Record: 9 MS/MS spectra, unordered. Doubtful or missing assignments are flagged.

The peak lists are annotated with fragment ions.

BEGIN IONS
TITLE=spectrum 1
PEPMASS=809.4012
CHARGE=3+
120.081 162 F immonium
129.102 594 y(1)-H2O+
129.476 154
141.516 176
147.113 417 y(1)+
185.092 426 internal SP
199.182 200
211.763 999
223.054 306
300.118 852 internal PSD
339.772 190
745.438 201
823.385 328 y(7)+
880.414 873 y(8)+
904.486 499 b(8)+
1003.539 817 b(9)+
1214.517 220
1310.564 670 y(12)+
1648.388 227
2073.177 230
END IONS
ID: KSPFTTIEVLPSDMGGNYDNLK
Confidence in the match: 0.90
Share of listed intensity explained: 66%
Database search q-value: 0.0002

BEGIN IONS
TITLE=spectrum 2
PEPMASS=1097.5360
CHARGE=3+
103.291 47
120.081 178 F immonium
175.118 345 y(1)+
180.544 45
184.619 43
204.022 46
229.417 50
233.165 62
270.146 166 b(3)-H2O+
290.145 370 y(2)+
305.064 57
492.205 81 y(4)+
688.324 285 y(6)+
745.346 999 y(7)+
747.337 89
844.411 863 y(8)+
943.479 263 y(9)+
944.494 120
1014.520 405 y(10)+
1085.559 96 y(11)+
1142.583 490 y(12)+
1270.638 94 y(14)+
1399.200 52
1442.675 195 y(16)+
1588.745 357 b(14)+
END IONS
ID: LSSITDWEDRNTAVLFGDGAGAAVVGPVSDDR
Confidence in the match: 0.90
Share of listed intensity explained: 89%
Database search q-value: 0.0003

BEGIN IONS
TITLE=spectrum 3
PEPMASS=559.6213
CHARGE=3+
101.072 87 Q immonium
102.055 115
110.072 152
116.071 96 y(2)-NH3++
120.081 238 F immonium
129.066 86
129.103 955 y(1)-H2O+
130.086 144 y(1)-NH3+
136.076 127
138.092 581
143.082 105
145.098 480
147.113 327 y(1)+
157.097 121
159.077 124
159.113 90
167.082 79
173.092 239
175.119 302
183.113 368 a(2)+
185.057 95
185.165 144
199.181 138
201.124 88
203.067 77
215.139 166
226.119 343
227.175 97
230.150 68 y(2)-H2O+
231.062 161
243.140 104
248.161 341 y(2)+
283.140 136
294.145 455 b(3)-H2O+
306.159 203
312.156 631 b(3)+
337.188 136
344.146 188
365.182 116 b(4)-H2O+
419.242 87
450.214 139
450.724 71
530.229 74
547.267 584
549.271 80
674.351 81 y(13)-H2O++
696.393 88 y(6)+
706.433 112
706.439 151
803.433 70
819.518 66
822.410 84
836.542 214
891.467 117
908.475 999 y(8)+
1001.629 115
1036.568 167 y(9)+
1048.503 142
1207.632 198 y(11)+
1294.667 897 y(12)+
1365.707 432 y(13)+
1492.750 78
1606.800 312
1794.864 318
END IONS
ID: (pyro)-QVTASGNKPDTSFITK
Confidence in the match: 0.50
Also possible: (pyro)-QVTASGNKPDTSFLTK, probability 0.50

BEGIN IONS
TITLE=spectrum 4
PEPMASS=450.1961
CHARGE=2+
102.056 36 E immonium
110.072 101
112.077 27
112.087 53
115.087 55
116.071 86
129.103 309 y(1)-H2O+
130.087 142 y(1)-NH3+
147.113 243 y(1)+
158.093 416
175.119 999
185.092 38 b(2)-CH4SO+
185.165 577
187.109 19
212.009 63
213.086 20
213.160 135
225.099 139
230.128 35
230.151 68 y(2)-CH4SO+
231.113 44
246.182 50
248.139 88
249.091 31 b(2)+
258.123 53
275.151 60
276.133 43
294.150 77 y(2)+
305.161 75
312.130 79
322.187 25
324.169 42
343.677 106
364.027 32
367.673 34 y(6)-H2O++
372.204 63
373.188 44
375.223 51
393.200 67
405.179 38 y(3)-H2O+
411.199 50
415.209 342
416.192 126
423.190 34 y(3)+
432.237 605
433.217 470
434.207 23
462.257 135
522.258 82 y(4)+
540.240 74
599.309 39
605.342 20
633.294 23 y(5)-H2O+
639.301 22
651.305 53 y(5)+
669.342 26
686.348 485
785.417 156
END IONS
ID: M(ox)TEVEM(ox)K
Confidence in the match: 0.90
Share of listed intensity explained: 16%
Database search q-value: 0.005

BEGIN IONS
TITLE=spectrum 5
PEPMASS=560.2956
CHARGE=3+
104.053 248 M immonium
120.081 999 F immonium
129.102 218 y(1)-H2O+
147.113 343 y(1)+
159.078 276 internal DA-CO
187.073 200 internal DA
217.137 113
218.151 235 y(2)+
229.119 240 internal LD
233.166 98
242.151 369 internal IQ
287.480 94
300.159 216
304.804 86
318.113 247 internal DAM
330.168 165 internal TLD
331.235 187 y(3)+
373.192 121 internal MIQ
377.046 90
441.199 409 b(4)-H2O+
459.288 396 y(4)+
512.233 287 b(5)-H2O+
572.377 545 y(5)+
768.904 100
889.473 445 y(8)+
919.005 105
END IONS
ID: ETLDAFIDAMIQIAK
Confidence in the match: 0.90
Share of listed intensity explained: 87%
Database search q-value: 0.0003

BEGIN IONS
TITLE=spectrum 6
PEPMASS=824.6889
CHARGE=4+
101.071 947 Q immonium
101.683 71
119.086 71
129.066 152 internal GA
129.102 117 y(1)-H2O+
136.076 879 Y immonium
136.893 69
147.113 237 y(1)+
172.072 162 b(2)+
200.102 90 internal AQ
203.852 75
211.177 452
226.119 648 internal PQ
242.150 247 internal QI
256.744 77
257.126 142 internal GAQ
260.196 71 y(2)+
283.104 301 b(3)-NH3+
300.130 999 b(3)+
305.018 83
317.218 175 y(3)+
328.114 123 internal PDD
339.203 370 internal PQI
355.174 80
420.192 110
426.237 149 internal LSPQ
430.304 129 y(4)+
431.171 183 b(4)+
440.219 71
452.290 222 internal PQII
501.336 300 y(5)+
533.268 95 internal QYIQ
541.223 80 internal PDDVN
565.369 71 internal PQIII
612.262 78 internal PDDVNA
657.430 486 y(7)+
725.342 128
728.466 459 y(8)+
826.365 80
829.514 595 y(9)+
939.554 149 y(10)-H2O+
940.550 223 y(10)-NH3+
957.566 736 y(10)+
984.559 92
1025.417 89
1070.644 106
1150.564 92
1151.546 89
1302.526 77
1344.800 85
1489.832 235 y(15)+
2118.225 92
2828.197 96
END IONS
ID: GNQMPDDVNALSPQIIIGAQYIQTAGVALGLK
Confidence in the match: 0.45
Also possible: GNQMPDDVNALSPQIIIGAQYIQTAGVALGIK, probability 0.45

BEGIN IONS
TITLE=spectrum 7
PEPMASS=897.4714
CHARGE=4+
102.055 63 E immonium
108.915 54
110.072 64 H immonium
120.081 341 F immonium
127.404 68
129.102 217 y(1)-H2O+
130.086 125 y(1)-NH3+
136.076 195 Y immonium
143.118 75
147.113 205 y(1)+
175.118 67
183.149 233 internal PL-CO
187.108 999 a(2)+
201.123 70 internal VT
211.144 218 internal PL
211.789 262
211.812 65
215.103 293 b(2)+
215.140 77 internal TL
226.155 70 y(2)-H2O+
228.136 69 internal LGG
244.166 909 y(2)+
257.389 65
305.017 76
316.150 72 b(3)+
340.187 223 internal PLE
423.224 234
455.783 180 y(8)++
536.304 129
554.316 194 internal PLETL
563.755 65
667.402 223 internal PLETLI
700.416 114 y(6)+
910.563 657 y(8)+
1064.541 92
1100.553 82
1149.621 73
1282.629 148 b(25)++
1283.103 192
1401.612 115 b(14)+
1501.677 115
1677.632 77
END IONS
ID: DVTGFVLGGHGDDMVPLVRYSYAGGIPLETLIPK
Confidence in the match: 0.60

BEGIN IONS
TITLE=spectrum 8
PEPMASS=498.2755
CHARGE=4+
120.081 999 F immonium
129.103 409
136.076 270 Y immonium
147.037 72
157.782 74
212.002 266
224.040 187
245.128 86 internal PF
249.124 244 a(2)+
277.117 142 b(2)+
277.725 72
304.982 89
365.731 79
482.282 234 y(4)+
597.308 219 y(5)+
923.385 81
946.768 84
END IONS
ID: FELYELKPFIIDAVHR
Confidence in the match: 0.60

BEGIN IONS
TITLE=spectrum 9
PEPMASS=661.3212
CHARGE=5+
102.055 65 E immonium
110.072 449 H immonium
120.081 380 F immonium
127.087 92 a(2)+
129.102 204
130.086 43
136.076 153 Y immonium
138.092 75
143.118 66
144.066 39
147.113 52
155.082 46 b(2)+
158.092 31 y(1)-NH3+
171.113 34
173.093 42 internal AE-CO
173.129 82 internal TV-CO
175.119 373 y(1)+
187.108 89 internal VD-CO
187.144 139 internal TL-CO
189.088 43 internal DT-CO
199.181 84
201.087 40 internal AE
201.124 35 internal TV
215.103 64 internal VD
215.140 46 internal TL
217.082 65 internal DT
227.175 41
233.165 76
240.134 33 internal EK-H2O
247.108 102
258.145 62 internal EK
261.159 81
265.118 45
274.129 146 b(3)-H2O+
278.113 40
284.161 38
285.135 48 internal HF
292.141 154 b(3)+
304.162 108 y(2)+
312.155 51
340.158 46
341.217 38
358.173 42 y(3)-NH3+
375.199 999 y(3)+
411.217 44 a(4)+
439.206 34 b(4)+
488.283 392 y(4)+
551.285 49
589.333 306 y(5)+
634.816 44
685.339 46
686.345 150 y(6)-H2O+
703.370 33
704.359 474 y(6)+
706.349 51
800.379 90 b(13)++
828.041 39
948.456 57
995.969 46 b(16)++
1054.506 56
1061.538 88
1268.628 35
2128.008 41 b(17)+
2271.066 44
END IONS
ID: GPHFFTLHEKFEELYDHAAETVDTIAER
Confidence in the match: 0.90
Share of listed intensity explained: 76%
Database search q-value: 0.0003

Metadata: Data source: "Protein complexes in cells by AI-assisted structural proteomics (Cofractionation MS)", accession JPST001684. Taxon: Bacillus subtilis subsp. subtilis str. 168. Proteolysis: trypsin. Measurements were performed with Q Exactive as the instrument.